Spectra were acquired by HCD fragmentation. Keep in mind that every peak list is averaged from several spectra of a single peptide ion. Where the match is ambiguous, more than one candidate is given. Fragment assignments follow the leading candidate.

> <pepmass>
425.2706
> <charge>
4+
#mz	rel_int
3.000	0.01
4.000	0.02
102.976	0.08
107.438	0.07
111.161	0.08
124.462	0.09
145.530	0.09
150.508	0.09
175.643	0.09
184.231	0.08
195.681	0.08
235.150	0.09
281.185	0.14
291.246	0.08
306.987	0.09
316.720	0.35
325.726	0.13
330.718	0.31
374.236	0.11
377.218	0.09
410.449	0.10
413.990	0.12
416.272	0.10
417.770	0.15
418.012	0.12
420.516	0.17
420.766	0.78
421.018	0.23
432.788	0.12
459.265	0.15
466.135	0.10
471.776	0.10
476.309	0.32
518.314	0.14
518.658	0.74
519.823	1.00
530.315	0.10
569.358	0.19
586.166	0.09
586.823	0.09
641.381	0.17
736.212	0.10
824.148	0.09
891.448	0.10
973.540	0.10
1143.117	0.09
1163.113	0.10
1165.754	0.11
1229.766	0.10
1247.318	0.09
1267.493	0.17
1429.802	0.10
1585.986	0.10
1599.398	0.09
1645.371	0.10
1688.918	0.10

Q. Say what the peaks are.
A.
  325.726 y3++
  432.788 y5++
  476.309 y6++
  519.823 y7++
  569.358 y8++
  641.381 y10++
  281.185 b3++
  330.718 b4++
  374.236 b5++
  316.720 y3-H2O++
  459.265 b7-H2O++
  420.766 p-H2O++++
  421.018 p-NH3++++

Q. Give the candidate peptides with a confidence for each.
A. [+144.1021]-K[+144.1021]GSVSSTISK[+144.1021]K[+144.1021]
Reliability: secure, 99%

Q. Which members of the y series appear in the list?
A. y3, y5, y6, y7, y8 and y10.